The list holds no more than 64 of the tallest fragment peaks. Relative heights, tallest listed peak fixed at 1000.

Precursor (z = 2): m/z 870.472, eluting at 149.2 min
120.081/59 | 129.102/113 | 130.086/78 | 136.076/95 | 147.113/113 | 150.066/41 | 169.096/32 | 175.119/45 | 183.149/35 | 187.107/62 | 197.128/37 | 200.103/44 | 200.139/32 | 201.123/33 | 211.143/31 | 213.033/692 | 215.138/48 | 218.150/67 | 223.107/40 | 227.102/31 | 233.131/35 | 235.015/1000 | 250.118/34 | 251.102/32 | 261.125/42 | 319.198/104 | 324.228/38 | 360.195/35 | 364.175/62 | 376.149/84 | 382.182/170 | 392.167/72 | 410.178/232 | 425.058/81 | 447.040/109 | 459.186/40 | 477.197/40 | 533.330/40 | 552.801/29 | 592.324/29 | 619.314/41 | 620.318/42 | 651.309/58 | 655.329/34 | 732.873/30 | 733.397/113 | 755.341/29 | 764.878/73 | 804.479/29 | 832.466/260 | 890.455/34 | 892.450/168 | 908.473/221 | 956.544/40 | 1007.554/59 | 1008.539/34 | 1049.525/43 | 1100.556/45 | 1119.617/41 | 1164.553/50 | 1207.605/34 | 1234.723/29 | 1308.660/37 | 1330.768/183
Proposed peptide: GGGTHPLLVPYDTLTAK, probability 0.99
Chemical formula: C79H126N20O24
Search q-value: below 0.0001
Residues the ladder does not order: G1-H5, P6-L7, P10-D12
Labelled peaks:
147.11 → y1
218.15 → y2
319.20 → y3
533.33 → y5
908.47 → y8
1330.77 → y12
410.18 → b5
620.32 → b7
733.40 → b8
832.47 → b9
1207.61 → b12
1308.66 → b13
129.10 → y1-H2O
130.09 → y1-NH3
200.14 → y2-H2O
201.12 → y2-NH3
890.46 → y8-H2O
392.17 → b5-H2O
382.18 → a5
592.32 → a7
804.48 → a9
324.23 → internal PLL
376.15 → internal PYD
477.20 → internal PYDT
136.08 → imm Y

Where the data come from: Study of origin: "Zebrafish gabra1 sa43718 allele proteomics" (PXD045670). This sample is of Danio rerio origin. The sample: material: whole brain homogenate. Peptides were generated by digestion with trypsin. The instrument in this experiment was Q Exactive.